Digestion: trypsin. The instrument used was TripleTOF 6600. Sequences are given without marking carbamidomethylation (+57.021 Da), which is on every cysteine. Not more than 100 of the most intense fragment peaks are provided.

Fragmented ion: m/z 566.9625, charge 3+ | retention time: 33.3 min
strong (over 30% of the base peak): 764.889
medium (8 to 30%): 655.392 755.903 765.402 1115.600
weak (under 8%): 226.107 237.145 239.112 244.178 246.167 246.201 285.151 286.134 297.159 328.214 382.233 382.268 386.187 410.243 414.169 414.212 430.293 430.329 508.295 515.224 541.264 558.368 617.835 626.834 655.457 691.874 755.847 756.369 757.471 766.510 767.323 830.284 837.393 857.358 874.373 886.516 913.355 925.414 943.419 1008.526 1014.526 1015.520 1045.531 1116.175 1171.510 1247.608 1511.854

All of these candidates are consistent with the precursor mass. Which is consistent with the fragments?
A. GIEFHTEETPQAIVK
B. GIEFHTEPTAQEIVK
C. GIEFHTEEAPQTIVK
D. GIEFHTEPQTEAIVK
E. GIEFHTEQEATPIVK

GIEFHTEETPQAIVK, candidate A.

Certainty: very strong
Fragment assignments:
  430.293 y4
  558.368 y5 +Q
  655.392 y6 +P
  328.214 y6^2
  1014.526 y9 +EET
  1115.600 y10 +T
  626.834 y11^2 +H
  764.889 y13^2 +EF
  943.419 b8
  617.835 y11-18^2
  691.874 y12-17^2
  755.903 y13-18^2
  756.369 y13-17^2
  925.414 b8-18
  239.112 internal HT
  297.159 internal PQA
  386.187 internal FHT
  410.243 internal PQAI
  515.224 internal EFHT
  765.402 y13^2 13C